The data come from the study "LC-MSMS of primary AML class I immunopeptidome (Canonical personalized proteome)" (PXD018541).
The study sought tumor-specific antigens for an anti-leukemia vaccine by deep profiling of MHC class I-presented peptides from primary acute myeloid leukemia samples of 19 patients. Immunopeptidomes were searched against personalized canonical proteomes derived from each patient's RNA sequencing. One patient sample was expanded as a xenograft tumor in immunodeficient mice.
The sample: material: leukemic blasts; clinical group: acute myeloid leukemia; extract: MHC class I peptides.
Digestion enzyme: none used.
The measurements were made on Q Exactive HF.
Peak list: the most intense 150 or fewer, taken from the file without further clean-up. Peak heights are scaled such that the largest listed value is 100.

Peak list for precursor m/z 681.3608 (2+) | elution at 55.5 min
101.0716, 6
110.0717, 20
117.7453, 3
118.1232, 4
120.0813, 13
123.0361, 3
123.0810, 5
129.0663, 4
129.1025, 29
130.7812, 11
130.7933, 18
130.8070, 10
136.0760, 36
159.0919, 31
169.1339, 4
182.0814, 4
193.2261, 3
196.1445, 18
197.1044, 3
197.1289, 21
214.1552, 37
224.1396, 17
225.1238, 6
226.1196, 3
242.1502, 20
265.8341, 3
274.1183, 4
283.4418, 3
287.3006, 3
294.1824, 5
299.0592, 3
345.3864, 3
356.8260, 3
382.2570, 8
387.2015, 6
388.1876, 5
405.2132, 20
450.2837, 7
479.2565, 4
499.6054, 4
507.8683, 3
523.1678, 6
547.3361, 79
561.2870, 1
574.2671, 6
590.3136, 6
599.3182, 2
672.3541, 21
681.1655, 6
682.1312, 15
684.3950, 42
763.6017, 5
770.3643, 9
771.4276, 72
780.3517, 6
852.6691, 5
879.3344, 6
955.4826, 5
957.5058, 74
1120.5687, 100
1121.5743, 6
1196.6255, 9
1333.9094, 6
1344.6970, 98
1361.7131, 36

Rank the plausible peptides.
- QLYWSHPRKF: 0.99

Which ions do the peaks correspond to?
a1 (101.0716) | imm H (110.0717) | imm F (120.0813) | imm Y (136.0760) | imm W (159.0919) | a2 (214.1552) | b2-H2O (224.1396) | b2-NH3 (225.1238) | b2 (242.1502) | int(WS) (274.1183) | y2 (294.1824) | int(PRK) (382.2570) | b3-H2O (387.2015) | b3-NH3 (388.1876) | b3 (405.2132) | y3 (450.2837) | y7 2+ (479.2565) | y4 (547.3361) | b4-NH3 (574.2671) | prec-H2O 2+ (672.3541) | y5 (684.3950) | y6 (771.4276) | y7 (957.5058) | y8 (1120.5687) | y8 iso1 (1121.5743) | b9 (1196.6255) | prec (1361.7131)